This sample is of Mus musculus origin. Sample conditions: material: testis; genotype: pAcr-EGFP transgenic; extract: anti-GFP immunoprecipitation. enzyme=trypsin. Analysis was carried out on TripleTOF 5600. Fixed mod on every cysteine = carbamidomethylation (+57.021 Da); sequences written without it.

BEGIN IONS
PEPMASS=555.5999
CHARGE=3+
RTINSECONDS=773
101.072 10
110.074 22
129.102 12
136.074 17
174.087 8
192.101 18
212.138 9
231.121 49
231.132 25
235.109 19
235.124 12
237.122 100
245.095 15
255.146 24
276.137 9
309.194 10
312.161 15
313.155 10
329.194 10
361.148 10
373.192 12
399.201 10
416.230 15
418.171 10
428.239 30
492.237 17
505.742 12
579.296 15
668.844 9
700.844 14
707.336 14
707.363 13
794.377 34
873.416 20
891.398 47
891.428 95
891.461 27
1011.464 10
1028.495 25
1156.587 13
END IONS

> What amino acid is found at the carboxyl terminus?
Arginine [R].

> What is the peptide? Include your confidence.
TYPM(ox)KHPSQYSGPR, firm

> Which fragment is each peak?
101.072 imm(Q), 110.074 imm(H), 136.074 imm(Y), 237.122 a2+, 245.095 int. PM(ox), 255.146 y2-NH3+, 276.137 int. M(ox)K, 312.161 y3-NH3+, 329.194 y3+, 373.192 int. PM(ox)K, 399.201 y4-NH3+, 416.230 y4+, 505.742 y9-H2O++, 579.296 y5+, 668.844 y12-CH4SO++, 700.844 y12++, 707.336 y6+, 794.377 y7+, 873.416 y8-H2O+, 891.428 y8+, 1011.464 y9-NH3+, 1028.495 y9+, 1156.587 y10+

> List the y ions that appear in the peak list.
y3, y4, y5, y6, y7, y8, y9, y10 and y12.